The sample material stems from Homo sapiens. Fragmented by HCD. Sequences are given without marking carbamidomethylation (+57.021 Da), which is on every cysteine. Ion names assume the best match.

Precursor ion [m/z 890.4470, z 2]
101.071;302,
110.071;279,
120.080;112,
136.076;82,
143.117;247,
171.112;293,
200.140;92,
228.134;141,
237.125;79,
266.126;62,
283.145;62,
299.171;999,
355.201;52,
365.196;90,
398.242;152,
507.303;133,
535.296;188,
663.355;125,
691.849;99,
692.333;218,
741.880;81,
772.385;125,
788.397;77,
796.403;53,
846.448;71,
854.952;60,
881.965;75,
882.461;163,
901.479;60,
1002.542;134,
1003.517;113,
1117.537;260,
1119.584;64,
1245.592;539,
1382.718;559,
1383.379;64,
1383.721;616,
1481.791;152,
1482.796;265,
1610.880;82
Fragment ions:
m/z 237.13: y2 +FA
m/z 1117.54: y9
m/z 1245.59: y10 +Q
m/z 171.11: b2 +AV
m/z 299.17: b3 +Q
m/z 398.24: b4 +V
m/z 535.30: b5 +H
m/z 663.36: b6 +Q
m/z 772.39: b13++
m/z 796.40: y13-H2O++
m/z 143.12: a2
m/z 507.30: a5
m/z 200.14: int(VQ-CO)
m/z 228.13: int(VQ)
m/z 266.13: int(HQ)
m/z 365.20: int(QVH)
m/z 101.07: Imm-Q
m/z 110.07: Imm-H
m/z 120.08: Imm-F
m/z 136.08: Imm-Y
Peptide: AVQVHQDTLRTMYFA, good
Theoretical neutral mass: 1778.8774 Da
Precursor error: +1.2 ppm
Cleavages seen: 6 of 14
Neutral mass: 1778.879 Da
Stretches of unproven order: A1-V2, D7-Y13, F14-A15